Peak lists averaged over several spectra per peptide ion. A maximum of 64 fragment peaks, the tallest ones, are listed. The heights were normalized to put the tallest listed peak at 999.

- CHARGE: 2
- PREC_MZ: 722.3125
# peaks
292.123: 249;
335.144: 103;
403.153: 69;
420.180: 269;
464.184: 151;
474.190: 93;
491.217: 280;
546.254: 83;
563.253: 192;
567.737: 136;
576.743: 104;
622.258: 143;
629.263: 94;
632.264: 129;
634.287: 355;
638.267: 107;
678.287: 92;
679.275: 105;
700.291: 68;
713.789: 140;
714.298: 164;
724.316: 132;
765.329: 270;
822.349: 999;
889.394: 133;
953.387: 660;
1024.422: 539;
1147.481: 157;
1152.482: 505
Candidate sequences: {"YQQAMGMAVEC(+57.02)R": "almost certain"}
Elemental formula: C58H94N18O19S3; Theoretical neutral mass: 1442.6105 Da; Intensity explained: 87%; Backbone bonds with an ion: 9 of 11; Stretches of unproven order: Y1-Q2, C11-R12
Peak assignments:
- b2, 292.123
- y2, 335.144
- b3-NH3, 403.153
- b3, 420.180
- y3, 464.184
- b4-NH3, 474.190
- b4, 491.217
- y4, 563.253
- y10-H2O^2, 567.737
- y10^2, 576.743
- b5, 622.258
- y11-NH3^2, 632.264
- y5, 634.287
- b6, 679.275
- precursor-NH3^2, 713.789
- precursor-NH3^2 M+1, 714.298
- y6, 765.329
- y7, 822.349
- y8, 953.387
- y9, 1024.422
- y10, 1152.482

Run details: Sample source (organism): Zea mays. Method used for fragmentation: CID.